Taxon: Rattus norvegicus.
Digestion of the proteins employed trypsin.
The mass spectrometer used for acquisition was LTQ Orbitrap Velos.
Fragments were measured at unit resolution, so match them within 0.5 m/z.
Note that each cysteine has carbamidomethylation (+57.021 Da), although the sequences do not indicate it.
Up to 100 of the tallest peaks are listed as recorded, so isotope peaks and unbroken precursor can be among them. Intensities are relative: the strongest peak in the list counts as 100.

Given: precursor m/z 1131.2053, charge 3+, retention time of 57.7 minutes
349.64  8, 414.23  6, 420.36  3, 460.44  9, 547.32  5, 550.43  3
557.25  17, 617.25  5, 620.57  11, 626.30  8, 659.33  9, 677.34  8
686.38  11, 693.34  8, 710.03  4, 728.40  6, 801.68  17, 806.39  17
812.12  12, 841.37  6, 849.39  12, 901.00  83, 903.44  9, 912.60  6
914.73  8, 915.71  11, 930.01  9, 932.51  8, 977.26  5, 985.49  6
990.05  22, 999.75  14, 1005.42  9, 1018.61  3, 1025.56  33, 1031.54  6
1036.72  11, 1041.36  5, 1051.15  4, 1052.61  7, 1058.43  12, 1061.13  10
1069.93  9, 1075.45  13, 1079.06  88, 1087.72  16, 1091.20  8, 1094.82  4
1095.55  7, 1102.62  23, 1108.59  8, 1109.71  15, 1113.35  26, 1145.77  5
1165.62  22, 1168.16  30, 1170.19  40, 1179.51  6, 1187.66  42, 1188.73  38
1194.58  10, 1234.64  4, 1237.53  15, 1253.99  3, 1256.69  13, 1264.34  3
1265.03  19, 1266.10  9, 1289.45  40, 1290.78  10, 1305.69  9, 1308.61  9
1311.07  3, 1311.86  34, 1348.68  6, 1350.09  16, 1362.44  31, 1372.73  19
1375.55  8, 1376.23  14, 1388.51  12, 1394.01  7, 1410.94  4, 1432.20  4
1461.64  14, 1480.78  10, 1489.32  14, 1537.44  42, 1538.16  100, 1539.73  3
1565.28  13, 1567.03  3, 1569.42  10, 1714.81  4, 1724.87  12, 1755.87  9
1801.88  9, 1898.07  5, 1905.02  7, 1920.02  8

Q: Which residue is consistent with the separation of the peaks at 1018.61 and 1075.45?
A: The gap comes to 56.84. The residue that fits is glycine (G), residue mass 57.02.

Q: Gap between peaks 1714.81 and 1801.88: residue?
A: Observed 87.07, residue mass 87.03, matched to serine (S).

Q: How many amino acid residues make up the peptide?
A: Length: 31 residues.

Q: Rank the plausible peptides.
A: ASCPNLEFVGLMTIGSFGHDLSQGPNPDFQR
Match probability: 98%

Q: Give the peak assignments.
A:
ion	m/z
y22++	1187.66
y28++	1537.44
y28+++	1025.56
y20++	1102.62
y23++	1237.53
b10	1075.45
y17+++	620.57
y17++	930.01
b25++	1308.61
b8++	460.44
y16	1801.88
b18-H2O++	932.51
b6-NH3	626.30
y25++	1375.55
y4-H2O	547.32
y15	1714.81
b9	1018.61

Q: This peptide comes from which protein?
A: Pyridoxal phosphate homeostasis protein (Plpbp, A0ABK0LN13), residues 170 to 200.

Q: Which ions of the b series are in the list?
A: b8, b9, b10 and b25.

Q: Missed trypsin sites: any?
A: The peptide contains none.